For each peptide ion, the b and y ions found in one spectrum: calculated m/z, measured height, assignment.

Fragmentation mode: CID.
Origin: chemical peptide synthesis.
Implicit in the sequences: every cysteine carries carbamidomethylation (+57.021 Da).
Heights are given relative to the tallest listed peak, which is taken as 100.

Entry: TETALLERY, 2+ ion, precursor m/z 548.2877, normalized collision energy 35
182.081, 7 = y1 | 231.098, 35 = b2 | 332.145, 12 = b3 | 338.182, 18 = y2 | 403.182, 13 = b4 |
433.243, 11 = y7++ | 457.751, 77 = b8++ | 467.225, 59 = y3 | 497.764, 33 = y8++ | 516.266, 32 = b5 |
580.309, 93 = y4 | 629.350, 25 = b6 | 693.393, 43 = y5 | 758.393, 8 = b7 | 764.430, 30 = y6 |
865.478, 100 = y7 | 914.494, 35 = b8 | 994.520, 1 = y8

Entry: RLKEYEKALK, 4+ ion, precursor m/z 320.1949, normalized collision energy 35
130.602, 45 = y2++ | 135.600, 25 = b2++ | 147.113, 48 = y1 | 166.121, 34 = y3++ | 196.795, 4 = y5+++ |
199.647, 3 = b3++ | 230.168, 44 = y4++ | 251.150, 3 = y6+++ | 260.197, 55 = y2 | 264.169, 38 = b4++ |
270.192, 96 = b2 | 273.817, 1 = b6+++ | 294.164, 7 = y7+++ | 294.689, 13 = y5++ | 331.234, 100 = y3 |
336.862, 8 = y8+++ | 340.194, 32 = b8+++ | 345.700, 21 = b5++ | 374.557, 10 = y9+++ | 376.221, 59 = y6++ |
377.889, 63 = b9+++ | 398.287, 61 = b3 | 410.222, 27 = b6++ | 440.742, 30 = y7++ | 459.329, 13 = y4 |
474.269, 54 = b7++ | 504.790, 3 = y8++ | 509.788, 18 = b8++ | 527.330, 8 = b4 | 566.330, 1 = b9++ |
588.372, 6 = y5

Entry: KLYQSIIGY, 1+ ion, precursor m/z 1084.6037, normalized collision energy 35
405.250, 5 = b3 | 533.308, 5 = b4 | 552.303, 2 = y5 | 620.340, 5 = b5 | 680.361, 4 = y6 |
733.424, 44 = b6 | 843.425, 3 = y7 | 846.508, 100 = b7 | 903.530, 67 = b8 | 956.509, 1 = y8

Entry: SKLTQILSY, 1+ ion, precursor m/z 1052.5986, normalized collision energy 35
329.218, 4 = b3 | 382.197, 1 = y3 | 430.266, 3 = b4 | 495.281, 2 = y4 | 558.325, 14 = b5 |
623.340, 3 = y5 | 671.409, 68 = b6 | 724.388, 3 = y6 | 784.493, 100 = b7 | 837.472, 2 = y7 |
871.525, 84 = b8

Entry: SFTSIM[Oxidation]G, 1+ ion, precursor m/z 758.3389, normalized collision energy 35
223.075, 10 = y2 | 235.108, 8 = b2 | 336.155, 40 = b3 | 423.187, 35 = b4 | 524.238, 77 = y5 |
536.271, 100 = b5 | 683.307, 92 = b6

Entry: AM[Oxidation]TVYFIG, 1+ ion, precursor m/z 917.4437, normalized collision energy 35
419.196, 3 = b4 | 499.255, 3 = y4 | 582.259, 7 = b5 | 598.324, 2 = y5 | 699.371, 3 = y6 |
729.328, 28 = b6 | 842.412, 100 = b7 | 846.407, 2 = y7

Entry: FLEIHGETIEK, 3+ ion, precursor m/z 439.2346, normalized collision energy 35
261.160, 11 = b2 | 320.676, 1 = b5++ | 390.202, 2 = b3 | 407.209, 10 = y7++ | 464.232, 15 = b8++ |
528.272, 100 = y9++ | 584.814, 30 = y10++ | 585.295, 25 = b10++ | 676.351, 6 = y6 | 813.410, 1 = y7

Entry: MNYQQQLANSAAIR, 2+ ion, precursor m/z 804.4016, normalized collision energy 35
246.091, 6 = b2 | 288.203, 14 = y2 | 359.240, 32 = y3 | 409.154, 14 = b3 | 430.277, 20 = y4 |
517.309, 39 = y5 | 536.299, 3 = y10++ | 537.213, 16 = b4 | 600.328, 9 = y11++ | 631.352, 83 = y6 |
665.271, 22 = b5 | 681.860, 42 = y12++ | 702.389, 100 = y7 | 738.881, 8 = y13++ | 793.330, 21 = b6 |
815.473, 65 = y8 | 906.414, 32 = b7 | 943.532, 63 = y9 | 977.451, 25 = b8 | 1071.591, 57 = y10 |
1091.494, 14 = b9 | 1178.526, 11 = b10 | 1199.649, 22 = y11 | 1249.563, 14 = b11 | 1320.600, 13 = b12 |
1362.712, 7 = y12 | 1433.684, 28 = b13